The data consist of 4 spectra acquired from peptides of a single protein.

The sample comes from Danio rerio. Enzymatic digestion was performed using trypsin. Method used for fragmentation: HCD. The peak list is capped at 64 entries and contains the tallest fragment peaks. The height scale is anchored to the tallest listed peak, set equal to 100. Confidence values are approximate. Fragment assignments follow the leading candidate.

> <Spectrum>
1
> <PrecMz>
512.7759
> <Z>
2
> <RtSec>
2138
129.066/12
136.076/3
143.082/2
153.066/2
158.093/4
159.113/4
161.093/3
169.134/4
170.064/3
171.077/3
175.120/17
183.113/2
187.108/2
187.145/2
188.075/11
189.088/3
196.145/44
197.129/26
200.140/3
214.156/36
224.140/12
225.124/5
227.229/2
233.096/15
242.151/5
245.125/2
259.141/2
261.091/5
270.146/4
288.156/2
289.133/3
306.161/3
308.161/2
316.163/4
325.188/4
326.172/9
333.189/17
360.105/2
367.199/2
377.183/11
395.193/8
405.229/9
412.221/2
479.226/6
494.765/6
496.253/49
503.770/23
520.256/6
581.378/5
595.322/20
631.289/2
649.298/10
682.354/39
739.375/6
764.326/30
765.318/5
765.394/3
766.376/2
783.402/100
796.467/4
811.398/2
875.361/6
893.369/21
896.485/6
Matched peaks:
783.402 y7
496.253 y4
682.354 y6
214.156 a2
503.770 prec-H2O 2+
595.322 y5
175.120 y1
333.189 y3
224.140 b2-H2O
326.172 b3-NH3
896.485 y8
479.226 y4-NH3
242.151 b2
225.124 b2-NH3
159.113 SV-CO internal
270.146 TSV-H2O internal
158.093 y1-NH3
316.163 y3-NH3
325.188 b3-H2O
189.088 TS internal
161.093 TS-CO internal
171.077 TS-H2O internal
136.076 immonium Y
765.394 y7-H2O
259.141 y2-NH3
187.108 SV internal
288.156 TSV internal
412.221 b4-H2O
766.376 y7-NH3
Sequence: QITSVYGTR
How sure: very high, 99%

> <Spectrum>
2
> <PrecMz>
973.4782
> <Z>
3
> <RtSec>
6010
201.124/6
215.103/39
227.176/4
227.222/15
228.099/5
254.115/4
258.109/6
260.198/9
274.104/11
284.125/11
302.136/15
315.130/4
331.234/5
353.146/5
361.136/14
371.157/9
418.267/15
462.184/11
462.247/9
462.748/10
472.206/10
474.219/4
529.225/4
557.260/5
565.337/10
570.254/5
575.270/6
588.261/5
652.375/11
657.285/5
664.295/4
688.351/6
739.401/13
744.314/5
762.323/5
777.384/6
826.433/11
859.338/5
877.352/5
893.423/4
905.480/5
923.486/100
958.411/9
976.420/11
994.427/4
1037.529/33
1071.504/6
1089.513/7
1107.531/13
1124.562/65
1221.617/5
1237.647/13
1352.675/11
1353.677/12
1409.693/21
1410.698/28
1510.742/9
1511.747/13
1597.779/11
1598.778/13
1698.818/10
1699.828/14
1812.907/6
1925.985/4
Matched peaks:
923.486 y9
1124.562 y11
215.103 b2
1037.529 y10
1410.698 y14 13C
1409.693 y14
302.136 b3
418.267 y4
1699.828 y17 13C
361.136 STGD internal
739.401 y7
1598.778 y16 13C
1511.747 y15 13C
1237.647 y12
1353.677 y13 13C
284.125 b3-H2O
1597.779 y16
274.104 TGD internal
652.375 y6
826.433 y8
976.420 b11-H2O
1352.675 y13
1698.818 y17
565.337 y5
462.748 y9 2+ 13C
472.206 b5-H2O
1510.742 y15
462.247 y9 2+
260.198 y2
371.157 b4-H2O
1089.513 b12-H2O
201.124 y4-NH3 2+
905.480 y9-H2O
331.234 y3
877.352 b10-H2O
227.176 LL internal
994.427 b11
529.225 b6-H2O
Sequence: DVSSTGSSSSVLLTSTGDISNPSSSFSALK
How sure: very high, 99%

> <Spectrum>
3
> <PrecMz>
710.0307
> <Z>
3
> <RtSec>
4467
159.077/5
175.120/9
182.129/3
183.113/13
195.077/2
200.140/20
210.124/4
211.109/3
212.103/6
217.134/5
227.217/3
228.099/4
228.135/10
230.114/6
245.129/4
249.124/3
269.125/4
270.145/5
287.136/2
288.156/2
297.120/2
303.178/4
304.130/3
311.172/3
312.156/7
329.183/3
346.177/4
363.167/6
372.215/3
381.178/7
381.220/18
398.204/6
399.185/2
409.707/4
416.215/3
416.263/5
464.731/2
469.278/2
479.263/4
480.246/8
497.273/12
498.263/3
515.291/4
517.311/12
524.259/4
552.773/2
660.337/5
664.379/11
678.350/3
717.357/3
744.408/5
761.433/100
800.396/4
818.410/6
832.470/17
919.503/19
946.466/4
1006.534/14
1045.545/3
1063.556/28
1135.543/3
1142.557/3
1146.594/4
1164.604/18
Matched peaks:
761.433 y6
1063.556 y10
200.140 a2
919.503 y8
381.220 y6 2+
1164.604 y11
832.470 y7
1006.534 y9
517.311 y4
497.273 b5-H2O
664.379 y5
228.135 b2
175.120 y1
312.156 b3-NH3
230.114 TQ internal
398.204 b4-H2O
818.410 b8-H2O
212.103 TQ-H2O internal
660.337 b6-H2O
217.134 PF-CO internal
159.077 GT internal
744.408 y6-NH3
416.263 y3
270.145 VTS-H2O internal
245.129 PF internal
303.178 y2
269.125 GTQ-H2O internal
1146.594 y11-H2O
346.177 PFT internal
946.466 b9-H2O
210.124 b2-H2O
1045.545 y10-H2O
717.357 b7-H2O
249.124 FT internal
211.109 b2-NH3
678.350 b6
372.215 y6-H2O 2+
329.183 b3
311.172 b3-H2O
498.263 b5-NH3
416.215 b4
287.136 GTQ internal
399.185 b4-NH3
288.156 VTS internal
Sequence: QVTSVYGTQTGSSAPFTLQR
How sure: very high, 99%

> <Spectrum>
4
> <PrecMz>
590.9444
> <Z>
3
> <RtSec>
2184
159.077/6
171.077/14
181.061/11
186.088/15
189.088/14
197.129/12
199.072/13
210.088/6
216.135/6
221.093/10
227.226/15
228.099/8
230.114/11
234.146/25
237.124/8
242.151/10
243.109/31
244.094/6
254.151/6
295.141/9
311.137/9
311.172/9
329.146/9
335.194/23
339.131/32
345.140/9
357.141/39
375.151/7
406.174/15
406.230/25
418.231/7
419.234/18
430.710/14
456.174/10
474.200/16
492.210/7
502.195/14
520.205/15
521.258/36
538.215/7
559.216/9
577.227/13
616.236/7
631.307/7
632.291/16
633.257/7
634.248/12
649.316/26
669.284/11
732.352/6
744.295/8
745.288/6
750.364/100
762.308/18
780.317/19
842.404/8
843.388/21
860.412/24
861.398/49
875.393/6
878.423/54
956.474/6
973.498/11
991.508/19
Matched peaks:
750.364 y7
878.423 y8
861.398 y8-NH3
357.141 b4-H2O
521.258 y5
243.109 GGQ internal
649.316 y6
406.230 y4
234.146 y2
860.412 y8-H2O
335.194 y3
780.317 b8
991.508 y9
762.308 b8-H2O
632.291 y6-NH3
520.205 b5-H2O
406.174 YGGQ internal
186.088 GQ internal
430.710 y8-H2O 2+
189.088 a2
199.072 b2-H2O
577.227 b6-H2O
634.248 b7-H2O
973.498 y9-H2O
230.114 QT internal
242.151 QI internal
221.093 YG internal
345.140 TQD internal
631.307 y6-H2O
375.151 b4
538.215 b5
875.393 b9-H2O
159.077 GT internal
244.094 QD internal
216.135 y2-H2O
732.352 y7-H2O
Sequence: ESGTYGGQIQTQDATSK
How sure: very high, 99%

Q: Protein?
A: LOW QUALITY PROTEIN: uncharacterized protein (LOC100332822, A0A8M9PTZ5).

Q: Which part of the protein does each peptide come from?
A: QVTSVYGTQTGSSAPFTLQR (519-538), ESGTYGGQIQTQDATSK (597-613), QITSVYGTR (760-768), DVSSTGSSSSVLLTSTGDISNPSSSFSALK (793-822).

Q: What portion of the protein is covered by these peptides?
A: Coverage by residue: 76 of 829 (9%).